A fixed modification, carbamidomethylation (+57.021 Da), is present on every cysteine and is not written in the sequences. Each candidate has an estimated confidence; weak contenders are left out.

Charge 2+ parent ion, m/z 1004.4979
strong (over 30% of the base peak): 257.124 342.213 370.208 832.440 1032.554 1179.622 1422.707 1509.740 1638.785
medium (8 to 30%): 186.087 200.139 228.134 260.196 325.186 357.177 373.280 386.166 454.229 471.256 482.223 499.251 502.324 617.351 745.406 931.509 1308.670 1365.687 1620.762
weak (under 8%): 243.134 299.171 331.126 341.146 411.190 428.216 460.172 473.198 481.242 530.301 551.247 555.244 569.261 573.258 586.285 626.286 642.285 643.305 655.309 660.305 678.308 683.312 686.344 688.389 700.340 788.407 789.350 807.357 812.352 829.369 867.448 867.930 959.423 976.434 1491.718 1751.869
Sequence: AANIESGGEFTVSGADEILK, probability 99%
Mods: none
Mass error: +0.8 ppm
Matched intensity: 87%
Backbone bonds with an ion: 16 of 19
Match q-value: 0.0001
Residues the ladder does not order: A1-N3, L19-K20
Marked peaks: b3 = 257.124, y15 = 1509.740, y8 = 832.440, y16 = 1638.785, y14 = 1422.707, y11 = 1179.622, a4 = 342.213, y10 = 1032.554, b4 = 370.208, y9 = 931.509, y13 = 1365.687, y7 = 745.406, internal NI-CO = 200.139, internal NI = 228.134, y12 = 1308.670, y4 = 502.324, y2 = 260.196, y16-H2O = 1620.762, b5 = 499.251, y5 = 617.351, internal NIE = 357.177, b5-NH3 = 482.223, a5 = 471.256, internal AN = 186.087, y3 = 373.280, b9 = 829.369, y15-H2O = 1491.718, y6 = 688.389, internal ANIE = 428.216, b6 = 586.285, b6-NH3 = 569.261, y17 = 1751.869, internal IE = 243.134, b7 = 643.305, internal ANI = 299.171, internal ESGG = 331.126, b5-H2O = 481.242, b10 = 976.434, y17-NH3 2+ = 867.930

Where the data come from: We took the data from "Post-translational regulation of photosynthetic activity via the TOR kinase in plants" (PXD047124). Sample from Nicotiana benthamiana. Conditions of this sample: material: leaf; treatment: biotin labelling; time: 2 h; extract: streptavidin enrichment of biotinylated proteins. Digestion protease: trypsin. Tandem mass spectra were obtained on Q Exactive by means of HCD fragmentation.